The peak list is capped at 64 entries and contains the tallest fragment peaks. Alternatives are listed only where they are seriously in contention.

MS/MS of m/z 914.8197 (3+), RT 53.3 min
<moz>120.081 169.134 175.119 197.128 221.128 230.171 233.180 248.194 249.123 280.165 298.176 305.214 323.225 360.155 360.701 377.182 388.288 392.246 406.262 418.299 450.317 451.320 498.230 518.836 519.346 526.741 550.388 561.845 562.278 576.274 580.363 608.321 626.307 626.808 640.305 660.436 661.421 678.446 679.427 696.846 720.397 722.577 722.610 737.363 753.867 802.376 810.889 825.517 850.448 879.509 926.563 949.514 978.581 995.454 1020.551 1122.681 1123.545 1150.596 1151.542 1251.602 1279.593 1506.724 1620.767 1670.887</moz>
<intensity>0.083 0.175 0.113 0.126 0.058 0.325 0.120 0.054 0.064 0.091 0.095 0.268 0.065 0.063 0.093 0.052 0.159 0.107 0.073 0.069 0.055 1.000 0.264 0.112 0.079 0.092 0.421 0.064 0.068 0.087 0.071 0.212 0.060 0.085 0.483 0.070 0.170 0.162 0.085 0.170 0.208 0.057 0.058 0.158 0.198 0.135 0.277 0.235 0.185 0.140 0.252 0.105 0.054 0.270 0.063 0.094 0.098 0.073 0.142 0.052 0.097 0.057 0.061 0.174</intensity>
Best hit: [+304.2071]-SRGDC[+57.0215]DGVQINNPVTFQVK[+304.2071] 99%
PTMs: a TMTpro tag on the N-terminus, carbamidomethylation on C5 and a TMTpro tag on K19
Molecular formula: C105[13C]14H194N30[15N]4O37S
Theoretical neutral mass: 2741.4416 Da
Bonds covered: 14 of 18
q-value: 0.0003
Residues whose order the peaks leave open: R2-D4, C5-D6, P13-V14
Identified fragments:
451.320  y1
640.305  b9++
550.388  y2
810.889  b12++
995.454  b6
305.214  tag ion
498.230  b6++
926.563  y5
825.517  y4
720.397  b4
753.867  b11++
169.134  internal-PV-CO
661.421  y3-NH3
696.846  b10++
678.446  y3
1151.542  b8
802.376  b12-NH3++
197.128  internal-PV
392.246  b1
1123.545  a8
1279.593  b9
298.176  internal-PVT
1122.681  y7
360.701  b4++
526.741  b7++
280.165  internal-PVT-H2O
576.274  b8++
120.081  imm F
660.436  y3-H2O
249.123  internal-TF
561.845  y7++
1620.767  b12
221.128  internal-TF-CO
1506.724  b11
377.182  internal-TFQ
1251.602  a9

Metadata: Material from Rattus norvegicus was analysed. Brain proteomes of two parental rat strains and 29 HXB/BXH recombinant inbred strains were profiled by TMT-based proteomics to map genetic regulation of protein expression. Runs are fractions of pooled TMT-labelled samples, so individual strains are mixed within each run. Proteolytic enzyme: trypsin. Setup: Orbitrap Fusion, HCD.